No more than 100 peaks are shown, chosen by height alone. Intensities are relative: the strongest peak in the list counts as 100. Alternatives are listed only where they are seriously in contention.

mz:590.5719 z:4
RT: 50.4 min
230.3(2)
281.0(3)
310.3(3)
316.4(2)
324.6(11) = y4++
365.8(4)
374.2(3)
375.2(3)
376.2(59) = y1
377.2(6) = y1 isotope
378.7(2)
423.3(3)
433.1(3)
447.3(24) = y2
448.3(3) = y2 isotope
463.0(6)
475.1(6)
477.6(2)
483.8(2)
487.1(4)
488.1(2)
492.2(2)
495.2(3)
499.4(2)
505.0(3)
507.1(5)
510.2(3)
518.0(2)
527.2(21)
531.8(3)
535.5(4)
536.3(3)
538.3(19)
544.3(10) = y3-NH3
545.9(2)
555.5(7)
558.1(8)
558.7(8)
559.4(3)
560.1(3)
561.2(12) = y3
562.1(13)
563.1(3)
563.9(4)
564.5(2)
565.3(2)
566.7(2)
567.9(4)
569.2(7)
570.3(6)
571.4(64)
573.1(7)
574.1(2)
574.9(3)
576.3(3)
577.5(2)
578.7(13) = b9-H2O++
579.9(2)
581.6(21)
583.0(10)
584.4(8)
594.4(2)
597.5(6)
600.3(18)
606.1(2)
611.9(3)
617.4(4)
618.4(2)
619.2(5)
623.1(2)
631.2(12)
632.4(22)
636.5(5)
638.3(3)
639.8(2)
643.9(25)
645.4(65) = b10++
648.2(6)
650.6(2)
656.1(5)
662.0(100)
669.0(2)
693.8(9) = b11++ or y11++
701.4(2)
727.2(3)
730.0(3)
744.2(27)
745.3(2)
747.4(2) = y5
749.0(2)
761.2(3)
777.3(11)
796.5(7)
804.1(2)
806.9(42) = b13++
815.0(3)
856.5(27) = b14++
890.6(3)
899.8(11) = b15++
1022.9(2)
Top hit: (tmt)-IPHGDPQSLDPPEVSNAK(tmt)
Estimated confidence: 99%
Formula: C98[13C]8H169N25[15N]2O33; Error: -0.0 ppm; Explained intensity: 32%; Bonds covered: 6 of 17; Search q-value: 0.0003; Protein's organism: Mus musculus; Neutral mass: 2358.258 Da

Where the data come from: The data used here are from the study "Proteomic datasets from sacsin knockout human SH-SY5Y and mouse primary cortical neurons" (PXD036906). Species of origin: Mus musculus. The digest was prepared with trypsin. For these spectra the fragmentation method was CID. Expect fragment mass errors of up to 0.5 m/z.